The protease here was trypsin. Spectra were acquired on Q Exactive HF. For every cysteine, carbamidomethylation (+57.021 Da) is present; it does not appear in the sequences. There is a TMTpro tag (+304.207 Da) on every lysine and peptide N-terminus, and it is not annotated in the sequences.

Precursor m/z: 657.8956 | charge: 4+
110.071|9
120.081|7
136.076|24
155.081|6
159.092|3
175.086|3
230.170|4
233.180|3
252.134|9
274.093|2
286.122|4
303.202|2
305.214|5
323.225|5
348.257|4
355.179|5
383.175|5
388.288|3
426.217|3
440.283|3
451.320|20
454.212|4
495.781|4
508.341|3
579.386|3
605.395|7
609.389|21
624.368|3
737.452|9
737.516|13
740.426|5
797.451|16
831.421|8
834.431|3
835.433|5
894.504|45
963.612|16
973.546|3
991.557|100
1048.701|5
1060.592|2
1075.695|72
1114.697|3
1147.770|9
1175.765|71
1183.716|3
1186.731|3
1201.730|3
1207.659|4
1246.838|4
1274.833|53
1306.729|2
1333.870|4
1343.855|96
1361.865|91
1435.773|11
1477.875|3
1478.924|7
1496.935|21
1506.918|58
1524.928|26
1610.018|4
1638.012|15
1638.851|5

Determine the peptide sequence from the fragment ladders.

The precursor ion (m/z 657.8956, charge 4+) has a neutral mass of 2627.553 Da.

Here is the y series, read from the C-terminus and starting from water plus a proton (19.018):
y1 451.320: +432.302 = K(+304.21)
y3 609.389: +158.069 = a mass that would fit A + S, or G + T
y4 740.426: +131.037 = M
y5 797.451: +57.025 = G
y6 894.504: +97.053 = P
y7 991.557: +97.053 = P
How far from the last y ion to MH+? 1637.00 = a gap (residues unknown)

b ions, from the N-terminus, starting at a proton (1.007):
b1 737.516: +736.509 = K(+304.21) with the terminal +304.21
b3 963.612: +226.096 = a mass that would fit E + P
b5 1175.765: +212.153 = a mass that would fit L/I + V
b6 1274.833: +99.068 = V
b7 1361.865: +87.032 = S
b8 1524.928: +163.063 = Y
b9 1638.012: +113.084 = L/I

These steps get as far as K(226.096 Da)(212.153 Da)VSYLPPGM(158.069 Da)K, leaving the gaps open. Any L could be I.

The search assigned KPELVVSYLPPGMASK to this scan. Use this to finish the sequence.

The gap of 226.096 is PE, calculated 226.095.
The gap of 212.153 is LV, calculated 212.152.
The gap of 158.069 is AS, calculated 158.069.
The whole peptide comes to 2627.554 Da, against 2627.553 measured.

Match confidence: 0.99
Assigned peaks: Y immonium = 136.076; int. PG = 155.081; int. PPG = 252.134; int. PGM = 286.122; intact tag = 305.214; int. PPGM = 383.175; y1 = 451.320; int. PPGMA = 454.212; b5-18^2 = 579.386; y3 = 609.389; b1 = 737.516; y4 = 740.426; y5 = 797.451; y6 = 894.504; b3 = 963.612; y7-18 = 973.546; y7 = 991.557; a5 = 1147.770; b5 = 1175.765; a6 = 1246.838; b6 = 1274.833; a7 = 1333.870; b7-18 = 1343.855; b7 = 1361.865; a8 = 1496.935; b8-18 = 1506.918; b8 = 1524.928; a9 = 1610.018; b9 = 1638.012